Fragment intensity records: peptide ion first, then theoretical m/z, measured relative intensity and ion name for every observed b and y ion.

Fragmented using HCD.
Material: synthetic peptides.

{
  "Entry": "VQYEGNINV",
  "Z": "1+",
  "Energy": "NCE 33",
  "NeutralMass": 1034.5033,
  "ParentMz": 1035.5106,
  "ms2": [[228.134, 1000, "b2"], [232.129, 134, "y2"], [391.198, 268, "b3"], [459.256, 45, "y4"], [520.240, 116, "b4"], [577.262, 386, "b5"], [691.305, 143, "b6"], [804.389, 101, "b7"]]
}

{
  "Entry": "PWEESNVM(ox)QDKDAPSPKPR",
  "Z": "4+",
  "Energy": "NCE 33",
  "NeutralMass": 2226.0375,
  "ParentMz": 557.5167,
  "ms2": [[175.119, 252, "y1"], [249.163, 276, "y4²⁺"], [272.172, 550, "y2"], [284.139, 525, "b2"], [341.206, 357, "y6²⁺"], [376.724, 445, "y7²⁺"], [400.267, 124, "y3"], [413.182, 232, "b3"], [497.319, 1000, "y4"], [555.799, 215, "y10²⁺"], [584.352, 273, "y5"], [619.828, 382, "y11²⁺"], [648.642, 150, "y17³⁺"], [681.404, 440, "y6"], [693.346, 599, "y12²⁺"], [710.669, 166, "y18³⁺"], [738.309, 233, "b12²⁺"], [743.299, 153, "b6"], [773.828, 162, "b13²⁺"], [843.417, 166, "y15²⁺"]]
}

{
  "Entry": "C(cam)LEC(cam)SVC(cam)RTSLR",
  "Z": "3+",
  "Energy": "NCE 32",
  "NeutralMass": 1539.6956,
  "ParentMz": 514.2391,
  "ms2": [[175.119, 106, "y1"], [274.122, 75, "b2"], [288.203, 10, "y2"], [316.696, 9, "y5²⁺"], [375.235, 11, "y3"], [396.711, 41, "y6²⁺"], [403.165, 36, "b3"], [446.245, 34, "y7²⁺"], [476.283, 22, "y4"], [489.761, 143, "y8²⁺"], [569.776, 400, "y9²⁺"], [634.298, 1000, "y10²⁺"], [690.840, 212, "y11²⁺"]]
}

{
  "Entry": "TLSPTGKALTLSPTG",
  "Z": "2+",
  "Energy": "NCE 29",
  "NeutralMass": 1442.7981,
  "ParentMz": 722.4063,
  "ms2": [[177.087, 76, "y2"], [215.139, 259, "b2"], [274.140, 1000, "y3"], [302.171, 122, "b3"], [361.172, 232, "y4"], [399.224, 5, "b4"], [435.258, 6, "b9²⁺"], [474.256, 8, "y5"], [485.782, 5, "b10²⁺"], [500.271, 10, "b5"], [557.293, 9, "b6"], [571.824, 109, "y12²⁺"], [575.304, 23, "y6"], [585.840, 9, "b12²⁺"], [615.340, 55, "y13²⁺"], [634.366, 12, "b13²⁺"], [684.890, 12, "b14²⁺"], [685.388, 24, "b7"], [688.388, 8, "y7"], [756.425, 57, "b8"], [869.509, 249, "b9"], [887.520, 9, "y9"], [944.541, 22, "y10"], [970.557, 38, "b10"], [1045.589, 13, "y11"], [1083.641, 73, "b11"], [1142.642, 115, "y12"], [1170.673, 176, "b12"], [1229.674, 79, "y13"]]
}

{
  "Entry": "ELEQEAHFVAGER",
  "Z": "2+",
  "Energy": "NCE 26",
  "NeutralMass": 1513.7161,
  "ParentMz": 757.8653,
  "ms2": [[175.119, 292, "y1"], [243.134, 251, "b2"], [304.162, 37, "y2"], [361.183, 300, "y3"], [372.177, 148, "b3"], [408.212, 54, "y7²⁺"], [432.220, 557, "y4"], [443.730, 58, "y8²⁺"], [500.235, 107, "b4"], [508.251, 66, "y9²⁺"], [531.289, 469, "y5"], [572.281, 452, "y10²⁺"], [629.278, 203, "b5"], [636.802, 883, "y11²⁺"], [678.357, 815, "y6"], [693.344, 328, "y12²⁺"], [700.315, 163, "b6"], [815.416, 1000, "y7"], [837.374, 307, "b7"], [886.453, 901, "y8"], [984.442, 215, "b8"], [1015.496, 531, "y9"], [1083.510, 206, "b9"], [1143.554, 279, "y10"], [1154.548, 165, "b10"], [1211.569, 33, "b11"], [1272.597, 192, "y11"], [1340.612, 102, "b12"]]
}

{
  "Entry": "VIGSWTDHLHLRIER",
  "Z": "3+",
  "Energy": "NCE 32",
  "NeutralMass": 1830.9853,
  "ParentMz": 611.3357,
  "ms2": [[175.119, 137, "y1"], [213.160, 99, "b2"], [270.181, 37, "b3"], [287.177, 13, "y4²⁺"], [357.213, 16, "b4"], [412.248, 23, "y6²⁺"], [417.246, 12, "y3"], [505.259, 12, "b9²⁺"], [537.320, 469, "y8²⁺"], [594.833, 74, "y9²⁺"], [644.340, 28, "b6"], [645.357, 147, "y10²⁺"], [738.397, 133, "y11²⁺"], [781.913, 88, "y12²⁺"], [810.424, 1000, "y13²⁺"], [823.490, 14, "y6"], [829.444, 16, "b14²⁺"], [866.966, 119, "y14²⁺"], [1009.510, 11, "b9"]]
}

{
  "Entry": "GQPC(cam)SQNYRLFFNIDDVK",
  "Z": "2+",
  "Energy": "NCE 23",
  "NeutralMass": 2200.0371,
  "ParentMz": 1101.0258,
  "ms2": [[147.113, 35, "y1"], [246.181, 597, "y2"], [361.208, 357, "y3"], [476.235, 133, "y4"], [703.362, 43, "y6"], [850.430, 50, "y7"], [863.412, 44, "b14²⁺"], [978.439, 660, "b16²⁺"], [1008.486, 1000, "y16²⁺"], [1027.973, 512, "b17²⁺"], [1072.515, 43, "y17²⁺"], [1091.469, 62, "b9"], [1351.621, 37, "b11"], [1840.844, 41, "b15"], [1955.870, 85, "b16"]]
}

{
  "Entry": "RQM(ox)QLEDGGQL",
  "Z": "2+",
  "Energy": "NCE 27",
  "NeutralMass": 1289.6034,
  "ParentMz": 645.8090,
  "ms2": [[132.102, 85, "y1"], [260.160, 182, "y2"], [285.167, 106, "b2"], [317.182, 57, "y3"], [337.176, 73, "b5²⁺"], [374.203, 57, "y4"], [401.697, 104, "b6²⁺"], [432.202, 191, "b3"], [459.211, 92, "b7²⁺"], [487.722, 243, "b8²⁺"], [489.230, 110, "y5"], [516.232, 419, "b9²⁺"], [560.261, 345, "b4"], [580.262, 250, "b10²⁺"], [618.273, 94, "y6"], [673.345, 836, "b5"], [731.357, 45, "y7"], [802.388, 1000, "b6"], [859.416, 13, "y8"], [917.415, 623, "b7"], [974.436, 406, "b8"], [1006.451, 10, "y9"], [1031.458, 616, "b9"], [1159.516, 271, "b10"]]
}

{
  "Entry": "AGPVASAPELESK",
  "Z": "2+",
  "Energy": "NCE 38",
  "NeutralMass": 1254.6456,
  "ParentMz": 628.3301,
  "ms2": [[129.066, 153, "b2"], [147.113, 408, "y1"], [226.119, 717, "b3"], [234.145, 358, "y2"], [325.187, 237, "b4"], [363.187, 194, "y3"], [396.224, 65, "b5"], [466.240, 79, "y9²⁺"], [476.271, 313, "y4"], [564.301, 48, "y11²⁺"], [605.314, 86, "y5"], [702.367, 1000, "y6"], [773.404, 210, "y7"], [860.436, 564, "y8"], [931.473, 665, "y9"], [1030.542, 168, "y10"]]
}

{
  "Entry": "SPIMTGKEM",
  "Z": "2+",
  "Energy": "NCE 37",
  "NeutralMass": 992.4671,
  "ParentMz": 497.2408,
  "ms2": [[150.058, 291, "y1"], [185.092, 1000, "b2"], [279.101, 69, "y2"], [298.176, 342, "b3"], [407.196, 193, "y3"], [453.725, 89, "y8²⁺"], [464.217, 364, "y4"], [565.265, 420, "y5"], [696.305, 607, "y6"], [715.381, 58, "b7"], [809.390, 238, "y7"]]
}